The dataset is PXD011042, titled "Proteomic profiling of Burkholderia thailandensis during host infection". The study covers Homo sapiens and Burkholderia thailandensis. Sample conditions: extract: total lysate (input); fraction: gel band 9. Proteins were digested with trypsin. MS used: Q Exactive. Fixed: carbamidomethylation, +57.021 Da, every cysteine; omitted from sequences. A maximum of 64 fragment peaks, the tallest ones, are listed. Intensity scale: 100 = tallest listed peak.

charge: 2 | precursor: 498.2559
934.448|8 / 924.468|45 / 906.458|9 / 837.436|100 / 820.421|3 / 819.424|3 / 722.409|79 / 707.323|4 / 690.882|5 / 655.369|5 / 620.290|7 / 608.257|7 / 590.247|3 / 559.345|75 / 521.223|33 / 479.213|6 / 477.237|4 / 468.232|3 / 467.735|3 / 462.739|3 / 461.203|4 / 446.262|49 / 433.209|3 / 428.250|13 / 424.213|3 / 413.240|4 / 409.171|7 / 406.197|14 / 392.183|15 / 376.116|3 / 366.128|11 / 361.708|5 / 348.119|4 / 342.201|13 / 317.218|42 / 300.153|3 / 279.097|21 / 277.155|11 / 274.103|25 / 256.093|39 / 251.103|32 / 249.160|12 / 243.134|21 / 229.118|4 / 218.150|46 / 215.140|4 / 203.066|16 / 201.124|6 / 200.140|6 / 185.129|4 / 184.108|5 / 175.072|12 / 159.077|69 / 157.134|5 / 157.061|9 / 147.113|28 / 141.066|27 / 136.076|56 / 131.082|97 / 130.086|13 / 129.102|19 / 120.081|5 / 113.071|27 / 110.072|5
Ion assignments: 129.102 [y1-H2O+]; 130.086 [y1-NH3+]; 131.082 [a2+]; 136.076 [imm(Y)]; 141.066 [b2-H2O+]; 147.113 [y1+]; 159.077 [b2+]; 175.072 [int(SD-CO)]; 200.140 [y2-H2O+]; 201.124 [y2-NH3+]; 203.066 [int(SD)]; 215.140 [int(LE-CO)]; 218.150 [y2+]; 229.118 [int(EV)]; 243.134 [int(LE)]; 249.160 [int(YL-CO)]; 251.103 [int(DY-CO)]; 256.093 [b3-H2O+]; 274.103 [b3+]; 277.155 [int(YL)]; 279.097 [int(DY)]; 300.153 [int(EVA)]; 317.218 [y3+]; 342.201 [int(LEV)]; 348.119 [int(SDY-H2O)]; 361.708 [y6++]; 366.128 [int(SDY)]; 392.183 [int(DYL)]; 406.197 [int(YLE)]; 413.240 [int(LEVA)]; 428.250 [y4-H2O+]; 446.262 [y4+]; 462.739 [y8++]; 479.213 [int(SDYL)]; 521.223 [int(DYLE)]; 559.345 [y5+]; 722.409 [y6+]; 819.424 [y7-H2O+]; 837.436 [y7+]; 906.458 [y8-H2O+]; 924.468 [y8+]
ID: ASDYLEVAK
How sure: high
Mods: none
Precursor mass error: +0.1 ppm
Share of listed intensity explained: 89%
Bond coverage: 8 of 8
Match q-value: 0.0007
Organism: Burkholderia thailandensis
Neutral mass: 994.497 Da
Residues whose order the peaks leave open: none